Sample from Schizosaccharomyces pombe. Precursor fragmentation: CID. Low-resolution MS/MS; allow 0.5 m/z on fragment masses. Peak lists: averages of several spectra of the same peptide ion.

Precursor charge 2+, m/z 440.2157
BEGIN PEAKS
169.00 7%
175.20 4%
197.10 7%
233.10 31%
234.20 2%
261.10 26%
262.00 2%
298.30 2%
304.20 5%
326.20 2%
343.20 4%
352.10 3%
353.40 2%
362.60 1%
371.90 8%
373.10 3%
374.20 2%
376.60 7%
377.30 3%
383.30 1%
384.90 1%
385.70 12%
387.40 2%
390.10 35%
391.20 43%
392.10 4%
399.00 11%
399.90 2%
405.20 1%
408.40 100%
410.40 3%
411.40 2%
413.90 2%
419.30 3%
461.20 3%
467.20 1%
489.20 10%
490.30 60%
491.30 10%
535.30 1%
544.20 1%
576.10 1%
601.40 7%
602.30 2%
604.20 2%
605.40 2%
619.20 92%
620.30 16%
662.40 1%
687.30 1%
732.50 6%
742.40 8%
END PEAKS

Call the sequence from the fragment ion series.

The precursor ion (m/z 440.2157, charge 2+) has a neutral mass of 878.417 Da.

y series (read from the C-terminus; start 19.018, water plus a proton):
y1 175.20: +156.18 = R
y2 304.20: +129.00 = E
y3 391.20: +87.00 = S
y4 490.30: +99.10 = V
y5 619.20: +128.90 = E
y6 732.50: +113.30 = L/I
Remaining mass between the last y ion and MH+: 146.92 = maybe F, or M(+15.99)

The b ladder begins at 1.007 (a proton) and is read from the N-terminus:
b2 261.10: +260.09 = a gap (could be E + M, or F + L/I, or L/I + M(+15.99), or P + Y, in either order)
b3 390.10: +129.00 = E
b4 489.20: +99.10 = V
Delta (MH+ - H2O - last b): 372.21 = maybe W + W

What the steps support is <gap 146.92>LEVSER; they leave the rest open. L = Leu or Ile.

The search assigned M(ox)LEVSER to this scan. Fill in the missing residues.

The gap of 146.92 is M(ox), calculated 147.035.
Its calculated mass is 878.417 Da, and the precursor gives 878.417.

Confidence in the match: 0.99
Peak assignments:
mz,ion
175.20,y1
304.20,y2
391.20,y3
490.30,y4
619.20,y5
732.50,y6
261.10,b2
390.10,b3
489.20,b4
601.40,y5-18
233.10,a2
461.20,a4
392.10,y3 M+1
491.30,y4 M+1
620.30,y5 M+1